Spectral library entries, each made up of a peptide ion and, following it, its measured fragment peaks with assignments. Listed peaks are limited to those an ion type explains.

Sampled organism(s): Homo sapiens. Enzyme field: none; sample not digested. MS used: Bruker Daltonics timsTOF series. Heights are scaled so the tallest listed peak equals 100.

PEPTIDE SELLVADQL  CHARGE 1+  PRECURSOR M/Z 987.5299
217.08/14 <b2>
330.16/76 <b3>
414.19/5 <int. VADQ>
415.25/23 <a4>
425.24/12 <b4-H2O>
443.24/100 <b4>
446.23/6 <y4>
524.30/24 <b5-H2O>
542.31/81 <b5>
545.29/12 <y5>
585.35/7 <a6>
613.35/31 <b6>
640.37/10 <y6-H2O>
728.38/15 <b7>
771.46/8 <y7>
856.44/6 <b8>
969.53/6 <p-H2O>
Confidence in the match: 99%

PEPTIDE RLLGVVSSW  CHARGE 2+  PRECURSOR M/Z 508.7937
205.09/4 <y1>
274.11/6 <y2-H2O>
292.12/12 <y2>
361.14/4 <y3-H2O>
379.16/3 <y3>
423.27/2 <b4-NH3>
440.29/16 <b4>
511.37/41 <a5>
522.34/4 <b5-NH3>
539.36/75 <b5>
610.43/68 <a6>
638.43/96 <b6>
697.47/41 <a7>
707.45/48 <b7-H2O>
725.46/82 <b7>
784.50/67 <a8>
794.49/24 <b8-H2O>
812.49/100 <b8>
Confidence in the match: 99%

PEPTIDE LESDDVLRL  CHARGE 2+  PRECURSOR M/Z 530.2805
500.35/9 <y4>
615.38/17 <y5>
730.41/12 <y6>
817.44/100 <y7>
928.47/15 <b8>
946.48/38 <y8>
Confidence in the match: 99%

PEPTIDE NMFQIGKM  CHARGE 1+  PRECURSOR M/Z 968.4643
246.08/10 <b2>
276.13/13 <int. FQ>
393.15/67 <b3>
448.25/36 <y4>
493.21/12 <a4>
503.18/14 <b4-H2O>
521.21/100 <b4>
559.29/25 <y5-NH3>
576.31/38 <y5>
606.30/9 <a5>
634.30/31 <b5>
673.28/12 <b6-H2O>
691.31/21 <b6>
723.38/47 <y6>
819.40/12 <b7>
950.43/38 <p-H2O>
Confidence in the match: 99%